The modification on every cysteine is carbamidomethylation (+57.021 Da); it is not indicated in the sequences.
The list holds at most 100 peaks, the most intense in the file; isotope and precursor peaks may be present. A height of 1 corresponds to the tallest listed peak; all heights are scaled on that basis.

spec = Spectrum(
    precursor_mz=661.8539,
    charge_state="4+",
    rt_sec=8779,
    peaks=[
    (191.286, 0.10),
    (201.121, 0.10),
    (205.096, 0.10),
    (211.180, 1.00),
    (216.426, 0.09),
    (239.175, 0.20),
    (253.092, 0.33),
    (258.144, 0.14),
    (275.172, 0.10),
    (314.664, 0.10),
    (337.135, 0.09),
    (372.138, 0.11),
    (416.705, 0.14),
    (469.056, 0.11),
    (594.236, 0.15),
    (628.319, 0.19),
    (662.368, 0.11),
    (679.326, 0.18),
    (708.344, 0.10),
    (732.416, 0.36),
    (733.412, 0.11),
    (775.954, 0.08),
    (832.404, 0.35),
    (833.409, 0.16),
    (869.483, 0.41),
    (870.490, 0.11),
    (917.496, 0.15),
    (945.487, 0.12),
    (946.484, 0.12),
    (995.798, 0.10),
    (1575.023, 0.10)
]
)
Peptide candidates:
* [Delta:H(2)C(2)]-VIHDHFGIVEGLMTTVHAITATQK (possible, 40%)
Marked peaks: int(TV) (201.121) | int(FG) (205.096) | a2 (211.180) | b2 (239.175) | int(HD) (253.092) | y2-17 (258.144) | y2 (275.172) | b5(2+) (314.664) | b7(2+) (416.705) | b5 (628.319) | y7 (732.416) | b7 (832.404) | b7 iso1 (833.409) | y8 (869.483) | y8 iso1 (870.490) | a8 (917.496) | b8 (945.487) | b8 iso1 (946.484)

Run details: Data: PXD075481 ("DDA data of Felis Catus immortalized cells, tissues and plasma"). Organism: Felis catus. Sample details: material: brain tissue; health: healthy. Protease: trypsin. Instrument: Q Exactive HF, HCD.